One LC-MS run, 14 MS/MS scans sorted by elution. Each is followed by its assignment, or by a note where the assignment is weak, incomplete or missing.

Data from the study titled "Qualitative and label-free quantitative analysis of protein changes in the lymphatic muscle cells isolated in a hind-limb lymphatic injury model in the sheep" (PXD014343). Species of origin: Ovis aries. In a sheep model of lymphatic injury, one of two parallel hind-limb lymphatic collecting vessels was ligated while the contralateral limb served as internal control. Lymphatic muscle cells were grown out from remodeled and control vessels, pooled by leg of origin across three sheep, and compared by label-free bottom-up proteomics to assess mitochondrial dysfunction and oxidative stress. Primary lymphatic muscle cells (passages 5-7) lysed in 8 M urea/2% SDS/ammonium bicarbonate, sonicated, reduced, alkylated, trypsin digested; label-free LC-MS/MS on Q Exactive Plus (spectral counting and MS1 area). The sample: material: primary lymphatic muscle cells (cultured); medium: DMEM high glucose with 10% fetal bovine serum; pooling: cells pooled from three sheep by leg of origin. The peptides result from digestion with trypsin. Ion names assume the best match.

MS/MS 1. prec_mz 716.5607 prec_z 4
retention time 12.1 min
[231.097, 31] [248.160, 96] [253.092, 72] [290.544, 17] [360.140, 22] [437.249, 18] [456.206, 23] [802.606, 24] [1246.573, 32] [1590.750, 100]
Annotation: 248.160: y(2); 1590.750: y(13); 253.092: b(2); 1246.573: y(10)-NH3; 231.097: internal ET; 360.140: internal ETE; 456.206: internal PTEQ
Best match: DHSETESQTEEPTEQEKEEEKDTK
Certainty: tentative
Other candidates: none found

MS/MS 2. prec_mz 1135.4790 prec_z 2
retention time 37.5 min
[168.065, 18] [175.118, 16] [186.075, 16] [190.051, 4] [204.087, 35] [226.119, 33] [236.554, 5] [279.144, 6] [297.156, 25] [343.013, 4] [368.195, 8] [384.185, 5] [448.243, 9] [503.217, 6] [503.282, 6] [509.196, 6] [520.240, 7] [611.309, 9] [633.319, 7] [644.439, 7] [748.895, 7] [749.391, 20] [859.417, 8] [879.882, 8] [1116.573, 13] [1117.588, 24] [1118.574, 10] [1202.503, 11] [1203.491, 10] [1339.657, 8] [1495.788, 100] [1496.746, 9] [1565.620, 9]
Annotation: 448.243: y(4); 611.309: y(5); 1202.503: y(10); 1565.620: y(13); 297.156: b(3); 368.195: b(4); 279.144: b(3)-H2O
Best match: APQASSYAYETSDQC[Carbamidomethyl]YTAEK
Certainty: good
Other candidates: none found

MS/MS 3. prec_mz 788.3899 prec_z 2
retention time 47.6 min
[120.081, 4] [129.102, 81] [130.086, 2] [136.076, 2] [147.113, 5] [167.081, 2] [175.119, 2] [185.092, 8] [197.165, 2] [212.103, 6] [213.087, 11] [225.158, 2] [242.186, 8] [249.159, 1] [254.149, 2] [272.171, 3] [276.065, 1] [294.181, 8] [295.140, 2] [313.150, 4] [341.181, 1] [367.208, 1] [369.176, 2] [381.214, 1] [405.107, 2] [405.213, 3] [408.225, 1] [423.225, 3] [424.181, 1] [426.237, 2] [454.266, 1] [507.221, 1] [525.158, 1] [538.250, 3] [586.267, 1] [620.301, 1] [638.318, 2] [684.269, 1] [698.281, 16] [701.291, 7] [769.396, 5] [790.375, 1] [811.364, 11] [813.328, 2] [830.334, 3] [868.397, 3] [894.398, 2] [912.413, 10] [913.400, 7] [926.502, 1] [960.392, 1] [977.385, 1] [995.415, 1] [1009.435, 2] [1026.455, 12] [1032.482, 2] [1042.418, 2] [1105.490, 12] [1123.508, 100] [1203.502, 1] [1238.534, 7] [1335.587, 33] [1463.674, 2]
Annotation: none made
Best match: none found

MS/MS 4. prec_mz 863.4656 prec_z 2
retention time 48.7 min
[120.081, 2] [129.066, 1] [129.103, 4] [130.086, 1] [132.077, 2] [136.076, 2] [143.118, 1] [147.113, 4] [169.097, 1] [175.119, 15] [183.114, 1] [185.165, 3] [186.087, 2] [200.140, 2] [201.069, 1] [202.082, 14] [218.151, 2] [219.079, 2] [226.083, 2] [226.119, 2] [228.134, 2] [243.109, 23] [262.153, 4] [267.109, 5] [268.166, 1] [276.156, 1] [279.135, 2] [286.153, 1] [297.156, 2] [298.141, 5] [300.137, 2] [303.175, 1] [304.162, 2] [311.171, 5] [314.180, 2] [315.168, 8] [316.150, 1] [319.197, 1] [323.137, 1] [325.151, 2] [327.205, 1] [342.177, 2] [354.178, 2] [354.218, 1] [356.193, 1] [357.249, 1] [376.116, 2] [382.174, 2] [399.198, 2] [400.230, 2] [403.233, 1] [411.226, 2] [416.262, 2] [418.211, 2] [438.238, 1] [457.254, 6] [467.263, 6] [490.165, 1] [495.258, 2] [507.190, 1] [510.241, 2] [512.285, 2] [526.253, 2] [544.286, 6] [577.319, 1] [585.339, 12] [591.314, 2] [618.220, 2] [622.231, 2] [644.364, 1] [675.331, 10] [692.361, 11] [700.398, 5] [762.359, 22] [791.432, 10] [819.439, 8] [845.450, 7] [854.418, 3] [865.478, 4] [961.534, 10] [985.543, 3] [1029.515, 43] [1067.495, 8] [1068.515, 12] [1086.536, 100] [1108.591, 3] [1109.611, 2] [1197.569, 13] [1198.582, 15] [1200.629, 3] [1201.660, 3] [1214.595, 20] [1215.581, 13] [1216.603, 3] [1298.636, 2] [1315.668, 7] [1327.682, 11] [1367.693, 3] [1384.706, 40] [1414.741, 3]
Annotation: none made
Best match: none found
Part of the spectrum fits: GGQVGLQGPGLSMSGPQR [z=2] - 175.119: y(1); 243.109: b(3); 303.175: y(2); 342.177: b(4); 399.198: b(5); 400.230: y(3); 457.254: y(4); 512.285: b(6); 544.286: y(5); 762.359: y(7); 1029.515: y(10); 1086.536: y(11); 1214.595: y(12); 1327.682: y(13); 1384.706: y(14)

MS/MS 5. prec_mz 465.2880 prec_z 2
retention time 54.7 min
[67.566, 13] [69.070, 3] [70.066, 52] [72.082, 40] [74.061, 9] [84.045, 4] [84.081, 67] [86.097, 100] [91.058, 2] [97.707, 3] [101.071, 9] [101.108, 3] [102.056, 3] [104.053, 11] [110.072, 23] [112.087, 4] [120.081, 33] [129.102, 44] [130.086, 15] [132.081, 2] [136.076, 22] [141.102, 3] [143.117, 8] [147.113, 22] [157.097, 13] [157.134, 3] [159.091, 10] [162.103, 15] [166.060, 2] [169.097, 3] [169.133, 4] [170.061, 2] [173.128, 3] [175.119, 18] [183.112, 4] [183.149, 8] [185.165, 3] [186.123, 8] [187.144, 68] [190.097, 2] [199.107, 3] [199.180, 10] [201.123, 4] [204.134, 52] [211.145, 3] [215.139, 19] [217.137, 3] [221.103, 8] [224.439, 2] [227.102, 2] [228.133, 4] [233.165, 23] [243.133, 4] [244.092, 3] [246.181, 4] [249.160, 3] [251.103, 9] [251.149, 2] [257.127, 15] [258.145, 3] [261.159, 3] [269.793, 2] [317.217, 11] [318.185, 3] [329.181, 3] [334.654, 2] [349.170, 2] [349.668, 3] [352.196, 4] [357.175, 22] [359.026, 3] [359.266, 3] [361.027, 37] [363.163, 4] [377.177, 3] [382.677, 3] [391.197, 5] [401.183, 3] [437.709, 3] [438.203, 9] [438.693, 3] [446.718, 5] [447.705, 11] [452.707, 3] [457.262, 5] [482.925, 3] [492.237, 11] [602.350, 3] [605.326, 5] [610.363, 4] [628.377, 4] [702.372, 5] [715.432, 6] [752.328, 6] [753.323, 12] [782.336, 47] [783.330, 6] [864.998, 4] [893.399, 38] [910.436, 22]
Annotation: 147.113: y(1); 246.181: y(2); 359.266: y(3); 602.350: y(5); 715.432: y(6); 215.139: b(2); 129.102: y(1)-H2O; 130.086: y(1)-NH3; 74.061: a(1); 187.144: a(2); 357.175: internal INE; 72.082: imm. V; 84.045: imm. E-H2O; 84.081: imm. K-NH3; 86.097: imm. L/I; 101.108: imm. K; 102.056: imm. E
Best match: TLINELVK
Certainty: tentative
Other candidates: none found

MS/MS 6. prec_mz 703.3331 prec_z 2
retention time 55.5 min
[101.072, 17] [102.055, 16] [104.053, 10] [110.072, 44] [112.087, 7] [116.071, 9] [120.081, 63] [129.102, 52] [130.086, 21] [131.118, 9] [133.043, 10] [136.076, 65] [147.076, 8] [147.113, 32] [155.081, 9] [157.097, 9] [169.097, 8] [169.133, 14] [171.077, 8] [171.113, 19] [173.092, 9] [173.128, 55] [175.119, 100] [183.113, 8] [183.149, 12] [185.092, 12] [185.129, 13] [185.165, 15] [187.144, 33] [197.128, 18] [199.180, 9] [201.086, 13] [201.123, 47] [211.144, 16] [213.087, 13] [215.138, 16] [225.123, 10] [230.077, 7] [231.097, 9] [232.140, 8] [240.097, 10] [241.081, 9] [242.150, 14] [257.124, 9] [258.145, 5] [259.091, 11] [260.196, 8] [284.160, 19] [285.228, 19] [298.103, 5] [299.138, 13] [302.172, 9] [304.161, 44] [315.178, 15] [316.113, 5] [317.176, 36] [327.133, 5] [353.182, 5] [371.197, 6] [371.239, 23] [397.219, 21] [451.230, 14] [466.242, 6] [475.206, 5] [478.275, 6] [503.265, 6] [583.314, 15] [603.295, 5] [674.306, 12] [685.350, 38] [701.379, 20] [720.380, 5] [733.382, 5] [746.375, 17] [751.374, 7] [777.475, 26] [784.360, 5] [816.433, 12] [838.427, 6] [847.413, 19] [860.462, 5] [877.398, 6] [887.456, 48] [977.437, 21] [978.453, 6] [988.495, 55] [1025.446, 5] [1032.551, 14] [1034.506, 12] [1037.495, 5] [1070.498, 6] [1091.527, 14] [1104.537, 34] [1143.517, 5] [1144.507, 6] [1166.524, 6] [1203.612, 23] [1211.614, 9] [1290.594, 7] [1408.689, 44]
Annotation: 175.119: y(1); 733.382: y(6); 1034.506: y(8); 259.091: b(2); 451.230: y(7)-H2O++; 241.081: b(2)-H2O; 102.055: a(1); 231.097: a(2); 112.087: imm. R-NH3
Best match: EEIDWTTNELR
Certainty: speculative
Other candidates: EELDWTTNELR [speculative]

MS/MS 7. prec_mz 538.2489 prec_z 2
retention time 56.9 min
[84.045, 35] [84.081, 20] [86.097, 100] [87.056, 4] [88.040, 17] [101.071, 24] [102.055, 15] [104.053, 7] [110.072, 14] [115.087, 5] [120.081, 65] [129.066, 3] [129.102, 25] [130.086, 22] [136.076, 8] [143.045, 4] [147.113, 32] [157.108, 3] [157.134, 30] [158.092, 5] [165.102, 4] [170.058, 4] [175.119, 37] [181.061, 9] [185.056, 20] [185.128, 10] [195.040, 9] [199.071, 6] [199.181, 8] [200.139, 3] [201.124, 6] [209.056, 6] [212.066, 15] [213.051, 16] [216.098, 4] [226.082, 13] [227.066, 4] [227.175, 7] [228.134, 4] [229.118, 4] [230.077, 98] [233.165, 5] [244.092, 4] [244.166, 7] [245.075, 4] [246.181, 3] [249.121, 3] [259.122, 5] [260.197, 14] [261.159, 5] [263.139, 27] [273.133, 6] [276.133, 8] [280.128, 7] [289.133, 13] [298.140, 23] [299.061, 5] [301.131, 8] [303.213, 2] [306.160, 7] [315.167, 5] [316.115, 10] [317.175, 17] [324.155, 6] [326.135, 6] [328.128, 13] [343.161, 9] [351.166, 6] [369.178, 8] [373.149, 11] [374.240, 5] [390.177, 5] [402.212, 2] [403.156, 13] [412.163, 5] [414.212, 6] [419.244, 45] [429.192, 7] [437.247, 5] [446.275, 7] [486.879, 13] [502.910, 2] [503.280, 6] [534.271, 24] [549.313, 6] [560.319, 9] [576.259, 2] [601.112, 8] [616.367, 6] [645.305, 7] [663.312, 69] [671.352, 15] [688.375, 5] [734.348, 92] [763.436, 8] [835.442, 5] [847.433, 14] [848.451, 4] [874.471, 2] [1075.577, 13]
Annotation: none made
Best match: unknown

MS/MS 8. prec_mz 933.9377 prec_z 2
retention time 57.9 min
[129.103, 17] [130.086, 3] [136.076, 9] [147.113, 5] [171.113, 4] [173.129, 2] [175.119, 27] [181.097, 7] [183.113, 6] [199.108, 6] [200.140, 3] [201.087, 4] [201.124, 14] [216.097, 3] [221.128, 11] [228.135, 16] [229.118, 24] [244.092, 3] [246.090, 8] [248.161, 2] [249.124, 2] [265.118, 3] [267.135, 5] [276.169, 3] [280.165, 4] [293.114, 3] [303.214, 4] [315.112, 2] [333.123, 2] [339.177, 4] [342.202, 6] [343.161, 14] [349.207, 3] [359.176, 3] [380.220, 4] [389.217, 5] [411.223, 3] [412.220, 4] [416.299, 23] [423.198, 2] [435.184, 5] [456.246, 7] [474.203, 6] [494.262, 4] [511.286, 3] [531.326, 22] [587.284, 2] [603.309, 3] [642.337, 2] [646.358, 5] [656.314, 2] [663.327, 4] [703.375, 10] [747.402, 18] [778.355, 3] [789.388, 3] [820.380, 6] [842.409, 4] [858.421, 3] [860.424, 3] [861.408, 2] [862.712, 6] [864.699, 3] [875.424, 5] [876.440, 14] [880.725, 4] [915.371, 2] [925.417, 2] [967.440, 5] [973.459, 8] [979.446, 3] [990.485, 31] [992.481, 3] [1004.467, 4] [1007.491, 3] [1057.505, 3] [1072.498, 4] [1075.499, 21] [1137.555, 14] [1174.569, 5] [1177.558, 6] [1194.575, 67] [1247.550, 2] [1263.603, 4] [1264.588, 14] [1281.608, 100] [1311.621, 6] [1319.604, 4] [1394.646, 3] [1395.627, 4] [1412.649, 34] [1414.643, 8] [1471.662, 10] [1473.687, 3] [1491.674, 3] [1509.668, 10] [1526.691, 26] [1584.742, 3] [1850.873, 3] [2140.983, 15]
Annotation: none made
Best match: unidentified
Part of the spectrum fits: IDINMSGFNETDDLKR [z=2] - 175.119: y(1); 229.118: b(2); 303.214: y(2); 342.202: b(3); 416.299: y(3); 456.246: b(4); 531.326: y(4); 587.284: b(5); 747.402: y(6); 876.440: y(7); 990.485: y(8); 1137.555: y(9); 1194.575: y(10); 1281.608: y(11); 1412.649: y(12); 1526.691: y(13)

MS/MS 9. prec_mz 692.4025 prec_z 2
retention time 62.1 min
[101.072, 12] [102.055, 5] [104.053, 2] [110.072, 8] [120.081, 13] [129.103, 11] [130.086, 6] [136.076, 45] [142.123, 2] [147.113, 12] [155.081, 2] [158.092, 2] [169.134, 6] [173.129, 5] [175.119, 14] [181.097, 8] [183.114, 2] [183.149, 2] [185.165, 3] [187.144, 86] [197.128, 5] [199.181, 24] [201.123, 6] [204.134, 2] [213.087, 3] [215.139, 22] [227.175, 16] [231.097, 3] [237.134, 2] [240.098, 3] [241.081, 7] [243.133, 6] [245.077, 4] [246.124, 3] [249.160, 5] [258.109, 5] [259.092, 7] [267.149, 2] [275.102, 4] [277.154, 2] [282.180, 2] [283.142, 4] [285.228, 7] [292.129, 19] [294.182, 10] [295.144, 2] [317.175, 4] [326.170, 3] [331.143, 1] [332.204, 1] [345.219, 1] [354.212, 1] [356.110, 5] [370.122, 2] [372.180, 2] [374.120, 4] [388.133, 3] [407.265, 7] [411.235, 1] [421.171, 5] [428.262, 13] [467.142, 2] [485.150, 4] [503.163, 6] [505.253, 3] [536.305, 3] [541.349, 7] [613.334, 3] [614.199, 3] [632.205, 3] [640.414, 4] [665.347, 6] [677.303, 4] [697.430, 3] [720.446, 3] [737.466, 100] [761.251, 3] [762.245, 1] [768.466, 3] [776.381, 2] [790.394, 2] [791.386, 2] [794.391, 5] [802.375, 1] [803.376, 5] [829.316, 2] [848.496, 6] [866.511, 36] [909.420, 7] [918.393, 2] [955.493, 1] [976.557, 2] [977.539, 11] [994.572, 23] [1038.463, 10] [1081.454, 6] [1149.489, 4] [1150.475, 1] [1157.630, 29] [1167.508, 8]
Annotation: none made
Best match: none found

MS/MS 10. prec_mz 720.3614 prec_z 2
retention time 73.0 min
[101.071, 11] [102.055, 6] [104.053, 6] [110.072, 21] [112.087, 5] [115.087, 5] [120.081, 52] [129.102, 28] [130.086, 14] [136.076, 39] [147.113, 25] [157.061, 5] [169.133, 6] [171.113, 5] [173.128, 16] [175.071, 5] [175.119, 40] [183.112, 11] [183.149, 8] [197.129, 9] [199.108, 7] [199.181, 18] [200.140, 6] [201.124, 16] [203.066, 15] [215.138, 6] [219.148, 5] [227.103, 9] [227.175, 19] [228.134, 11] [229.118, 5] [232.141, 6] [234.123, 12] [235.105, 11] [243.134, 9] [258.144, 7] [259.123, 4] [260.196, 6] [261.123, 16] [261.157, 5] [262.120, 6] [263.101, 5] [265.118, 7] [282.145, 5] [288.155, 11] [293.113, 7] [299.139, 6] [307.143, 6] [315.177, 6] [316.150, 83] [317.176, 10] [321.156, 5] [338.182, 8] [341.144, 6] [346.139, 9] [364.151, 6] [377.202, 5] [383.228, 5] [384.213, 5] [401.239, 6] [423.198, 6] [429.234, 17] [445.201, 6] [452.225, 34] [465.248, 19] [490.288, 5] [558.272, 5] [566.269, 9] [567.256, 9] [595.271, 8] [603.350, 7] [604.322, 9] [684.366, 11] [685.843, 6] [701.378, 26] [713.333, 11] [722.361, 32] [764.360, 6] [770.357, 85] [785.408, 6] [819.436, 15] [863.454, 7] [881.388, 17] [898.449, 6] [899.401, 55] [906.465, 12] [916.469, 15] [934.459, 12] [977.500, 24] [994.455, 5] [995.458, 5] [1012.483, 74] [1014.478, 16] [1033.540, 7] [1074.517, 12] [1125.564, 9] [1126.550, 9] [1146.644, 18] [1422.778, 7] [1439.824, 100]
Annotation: 175.119: y(1); 819.436: y(7); 906.465: y(8); 977.500: y(9); 263.101: b(2); 364.151: b(3); 346.139: b(3)-H2O; 445.201: b(4)-H2O; 235.105: a(2); 102.055: imm. E; 112.087: imm. R-NH3; 120.081: imm. F
Best match: DFTVASPAEFVTR
Certainty: good
Other candidates: none found

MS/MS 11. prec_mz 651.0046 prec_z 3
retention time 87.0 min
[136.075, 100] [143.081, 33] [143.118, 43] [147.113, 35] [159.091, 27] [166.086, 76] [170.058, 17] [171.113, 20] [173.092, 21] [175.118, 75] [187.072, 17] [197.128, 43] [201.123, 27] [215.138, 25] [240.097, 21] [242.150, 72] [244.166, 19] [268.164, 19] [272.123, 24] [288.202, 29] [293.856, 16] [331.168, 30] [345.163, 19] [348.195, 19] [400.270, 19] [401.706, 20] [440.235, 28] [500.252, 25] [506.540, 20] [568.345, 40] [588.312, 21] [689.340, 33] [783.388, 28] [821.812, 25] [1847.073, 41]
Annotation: none made
Best match: unidentified

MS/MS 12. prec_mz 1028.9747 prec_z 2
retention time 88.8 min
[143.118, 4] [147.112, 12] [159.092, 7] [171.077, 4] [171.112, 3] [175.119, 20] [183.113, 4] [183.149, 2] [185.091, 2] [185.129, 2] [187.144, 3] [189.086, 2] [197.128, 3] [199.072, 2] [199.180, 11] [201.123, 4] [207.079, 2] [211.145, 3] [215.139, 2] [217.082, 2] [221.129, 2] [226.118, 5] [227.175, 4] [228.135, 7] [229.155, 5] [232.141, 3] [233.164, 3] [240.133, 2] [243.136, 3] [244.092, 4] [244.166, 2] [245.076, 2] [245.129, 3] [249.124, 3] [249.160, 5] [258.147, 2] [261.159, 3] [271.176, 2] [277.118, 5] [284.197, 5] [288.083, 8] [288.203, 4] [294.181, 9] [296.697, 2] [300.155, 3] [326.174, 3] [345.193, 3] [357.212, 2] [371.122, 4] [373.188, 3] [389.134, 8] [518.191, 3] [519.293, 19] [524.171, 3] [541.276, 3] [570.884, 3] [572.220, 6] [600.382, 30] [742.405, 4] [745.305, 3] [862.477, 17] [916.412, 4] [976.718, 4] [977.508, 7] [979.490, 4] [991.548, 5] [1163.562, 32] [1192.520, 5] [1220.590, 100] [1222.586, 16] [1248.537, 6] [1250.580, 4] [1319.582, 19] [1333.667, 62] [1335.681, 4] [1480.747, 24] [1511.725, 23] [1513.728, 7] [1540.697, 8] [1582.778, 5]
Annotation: none made
Best match: unassigned

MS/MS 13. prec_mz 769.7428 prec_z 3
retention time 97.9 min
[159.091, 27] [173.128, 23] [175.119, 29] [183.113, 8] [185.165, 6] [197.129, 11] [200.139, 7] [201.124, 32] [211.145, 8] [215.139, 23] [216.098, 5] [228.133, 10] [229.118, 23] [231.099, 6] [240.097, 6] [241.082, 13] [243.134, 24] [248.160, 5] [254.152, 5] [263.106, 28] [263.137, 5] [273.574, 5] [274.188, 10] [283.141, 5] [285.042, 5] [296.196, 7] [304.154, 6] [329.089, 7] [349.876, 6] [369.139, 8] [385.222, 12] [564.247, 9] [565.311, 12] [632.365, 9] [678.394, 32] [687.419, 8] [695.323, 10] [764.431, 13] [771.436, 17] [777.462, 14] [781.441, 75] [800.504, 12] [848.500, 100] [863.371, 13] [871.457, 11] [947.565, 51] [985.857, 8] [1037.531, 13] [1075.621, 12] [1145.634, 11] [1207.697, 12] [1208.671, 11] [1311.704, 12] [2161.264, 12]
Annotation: none made
Best match: none found
Part of the spectrum fits: QGQYSPMAIEEQVAVIYAGVR [z=3] - 175.119: y(1); 274.188: y(2); 565.311: y(5); 678.394: y(6); 777.462: y(7); 848.500: y(8); 863.371: b(8); 947.565: y(9); 1075.621: y(10)

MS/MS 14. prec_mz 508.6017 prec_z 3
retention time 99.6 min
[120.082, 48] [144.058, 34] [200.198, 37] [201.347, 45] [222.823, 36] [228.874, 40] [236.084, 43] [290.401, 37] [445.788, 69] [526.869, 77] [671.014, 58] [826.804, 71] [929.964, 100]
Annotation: none made
Best match: unassigned